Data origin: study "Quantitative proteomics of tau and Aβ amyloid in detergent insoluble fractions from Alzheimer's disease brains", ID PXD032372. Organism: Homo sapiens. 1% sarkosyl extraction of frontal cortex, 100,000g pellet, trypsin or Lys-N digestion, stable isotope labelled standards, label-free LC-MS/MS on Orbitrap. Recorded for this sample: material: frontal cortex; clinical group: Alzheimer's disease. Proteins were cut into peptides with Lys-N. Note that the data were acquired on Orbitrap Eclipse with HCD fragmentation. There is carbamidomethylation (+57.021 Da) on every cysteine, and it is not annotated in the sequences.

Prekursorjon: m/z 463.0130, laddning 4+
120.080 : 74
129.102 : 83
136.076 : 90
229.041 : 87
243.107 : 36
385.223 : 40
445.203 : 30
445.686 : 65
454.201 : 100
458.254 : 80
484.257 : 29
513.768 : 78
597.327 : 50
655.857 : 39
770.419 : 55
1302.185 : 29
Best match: KRQQLDEQILLLQHS (confidence 90%)
Calculated mass: 1848.0217 Da | Precursor error: +0.6 ppm | Matched intensity: 24% | From protein: PALM2-AKAP2 fusion protein (PALM2AKAP2, Q9Y2D5) | Residues: 27-41 | Precursor neutral mass: 1848.023 Da | Residues the ladder does not order: K1-D6, E7-Q8, L12-Q13, H14-S15
Assignments:
* 243.107 = y2
* 385.223 = b6++
* 484.257 = y4
* 513.768 = b8++
* 597.327 = y5